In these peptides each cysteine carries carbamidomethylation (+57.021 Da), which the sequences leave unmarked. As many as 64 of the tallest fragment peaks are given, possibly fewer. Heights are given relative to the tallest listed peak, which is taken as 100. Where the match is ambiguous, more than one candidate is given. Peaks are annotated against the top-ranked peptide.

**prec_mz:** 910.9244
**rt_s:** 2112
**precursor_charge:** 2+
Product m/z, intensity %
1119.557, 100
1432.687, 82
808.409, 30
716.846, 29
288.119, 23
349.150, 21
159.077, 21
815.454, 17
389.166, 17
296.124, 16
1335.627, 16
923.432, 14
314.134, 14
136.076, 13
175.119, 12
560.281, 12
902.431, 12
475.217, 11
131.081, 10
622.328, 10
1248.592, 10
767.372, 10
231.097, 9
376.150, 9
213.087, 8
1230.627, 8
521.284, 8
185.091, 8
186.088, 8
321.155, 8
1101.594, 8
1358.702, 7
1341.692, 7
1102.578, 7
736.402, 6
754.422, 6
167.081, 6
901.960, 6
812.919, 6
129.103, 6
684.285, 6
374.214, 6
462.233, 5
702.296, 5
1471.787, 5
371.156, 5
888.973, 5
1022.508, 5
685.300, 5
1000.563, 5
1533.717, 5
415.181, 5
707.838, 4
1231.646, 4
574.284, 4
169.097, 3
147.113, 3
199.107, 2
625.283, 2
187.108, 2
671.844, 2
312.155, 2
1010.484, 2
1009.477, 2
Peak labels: 175.12 [y1 +R]; 374.21 [y3 +AQ]; 521.28 [y4 +F]; 622.33 [y5 +T]; 808.41 [y6 +W]; 923.43 [y7 +D]; 1022.51 [y8 +V]; 1119.56 [y9 +P]; 560.28 [y9^2]; 1248.59 [y10 +E]; 1335.63 [y11 +S]; 1432.69 [y12 +P]; 716.85 [y12^2]; 1533.72 [y13 +T]; 767.37 [y13^2]; 159.08 [b2 +SA]; 288.12 [b3 +E]; 389.17 [b4 +T]; 702.30 [b7 +PSE]; 707.84 [y12-H2O^2]; 371.16 [b4-H2O]; 684.29 [b7-H2O]; 131.08 [a2]; 167.08 [int PS-H2O]; 185.09 [int PS]; 199.11 [int TP]; 213.09 [int ET-H2O]; 231.10 [int ET]; 296.12 [int PSE-H2O]; 312.16 [int PVD]; 314.13 [int PSE]; 415.18 [int ETPS]; 625.28 [int PSEPVD]
Shortlist:
#1 SAETPSEPVDWTFAQR (prob. 99%)
Modifications: none | Elemental formula: C80H117N21O28 | Bonds covered: 13 of 15 | Observed mass: 1819.834 Da | Residues the ladder does not order: S1-A2, A14-Q15

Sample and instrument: The origin of the sample is Homo sapiens. Sample details: run type: fraction series; strain: MHCC97H; material: cells; health: hepatocellular carcinoma; method: Q Exactive, data-dependent LC-MS/MS; fraction: fraction 1. The spectra were recorded with HCD fragmentation.